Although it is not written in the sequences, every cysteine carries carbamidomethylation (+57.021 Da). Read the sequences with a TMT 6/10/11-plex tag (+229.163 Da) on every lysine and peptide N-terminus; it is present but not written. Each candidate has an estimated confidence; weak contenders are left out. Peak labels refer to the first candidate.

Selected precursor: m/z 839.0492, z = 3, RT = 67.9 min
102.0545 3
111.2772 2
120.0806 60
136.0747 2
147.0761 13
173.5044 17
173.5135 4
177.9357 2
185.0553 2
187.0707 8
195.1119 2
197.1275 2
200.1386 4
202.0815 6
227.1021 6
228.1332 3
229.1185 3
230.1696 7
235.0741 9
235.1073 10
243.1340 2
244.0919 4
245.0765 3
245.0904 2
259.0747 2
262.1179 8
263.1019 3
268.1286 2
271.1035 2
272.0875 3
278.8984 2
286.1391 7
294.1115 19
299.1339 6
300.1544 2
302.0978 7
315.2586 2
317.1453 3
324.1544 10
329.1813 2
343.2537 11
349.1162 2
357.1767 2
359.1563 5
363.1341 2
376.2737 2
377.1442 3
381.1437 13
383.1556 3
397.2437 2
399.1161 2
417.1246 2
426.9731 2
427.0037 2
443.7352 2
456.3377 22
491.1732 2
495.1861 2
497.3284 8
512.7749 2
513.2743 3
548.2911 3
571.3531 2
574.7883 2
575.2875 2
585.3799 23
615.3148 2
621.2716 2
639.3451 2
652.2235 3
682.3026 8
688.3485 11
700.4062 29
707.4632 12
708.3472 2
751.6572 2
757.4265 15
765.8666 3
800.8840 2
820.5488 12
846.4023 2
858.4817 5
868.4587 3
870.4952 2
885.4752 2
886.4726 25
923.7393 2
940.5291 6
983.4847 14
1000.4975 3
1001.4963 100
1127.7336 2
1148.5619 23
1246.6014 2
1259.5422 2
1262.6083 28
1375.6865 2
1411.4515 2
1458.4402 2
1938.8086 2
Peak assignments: 147.0761 (y(1) +Q), 294.1115 (y(2) +M[Oxidation]), 381.1437 (y(3) +S), 495.1861 (y(4) +N), 343.2537 (b(1) +L), 456.3377 (b(2) +L), 585.3799 (b(3) +E), 700.4062 (b(4) +D), 757.4265 (b(5) +G), 886.4726 (b(6) +E), 1001.4963 (b(7) +D), 1148.5619 (b(8) +F), 1262.6083 (b(9) +N), 1375.6865 (b(10) +L), 317.1453 (y(3)-CH4SO), 363.1341 (y(3)-H2O), 652.2235 (y(6)-NH3), 868.4587 (b(6)-H2O), 983.4847 (b(7)-H2O), 315.2586 (a(1)), 858.4817 (a(6)), 187.0707 (int GE), 200.1386 (int NL-CO), 202.0815 (int SN), 228.1332 (int NL), 229.1185 (int LD), 235.0741 (int SM[Oxidation]), 235.1073 (int DF-CO), 243.1340 (int LE), 244.0919 (int GDA), 245.0765 (int ED), 262.1179 (int FN), 263.1019 (int DF), 286.1391 (int LGD), 300.1544 (int DAL), 302.0978 (int EDG), 349.1162 (int NSM[Oxidation]), 357.1767 (int LGDA), 377.1442 (int DFN), 417.1246 (int DGED), 102.0545 (E immonium), 120.0806 (F immonium), 230.1696 (whole tag)
Rank 1: LLEDGEDFNLGDALDSSNSM[Oxidation]Q (firm, 99%)
Modified residues: oxidation on M20
Calculated monoisotopic mass: 2514.1271 Da
Intensity explained: 72%
Backbone bonds with an ion: 14 of 20
Source protein: Keratin, type I cytoskeletal 18 (KRT18, P05783)
Protein positions: 383-403
Peptide ends: one end was not made by the enzyme
Order not shown by the fragments: G11-S17

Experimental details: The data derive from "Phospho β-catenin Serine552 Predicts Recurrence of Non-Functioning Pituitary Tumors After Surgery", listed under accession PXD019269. Taxon: Homo sapiens. Phosphoproteomic comparison of non-functioning pituitary neuroendocrine tumours grouped as non-invasive/non-recurrent, invasive and recurrent, aiming to find phosphorylation markers of recurrence after surgery. Tumour lysates were pooled per subgroup, TMT 4-plex labelled, combined, fractionated into 12 fractions and each fraction run in duplicate. Experimental condition: material: pituitary tumour tissue; clinical group: non-functioning pituitary tumour; extract: TiO2 phosphopeptide enrichment; tmt channels: non-invasive/non-recurrent (126), invasive (127, 129), recurrent (130); fraction: bRPLC fraction 10. Peptides were produced with trypsin as the protease. Mass spectrometer LTQ Orbitrap, fragmentation HCD.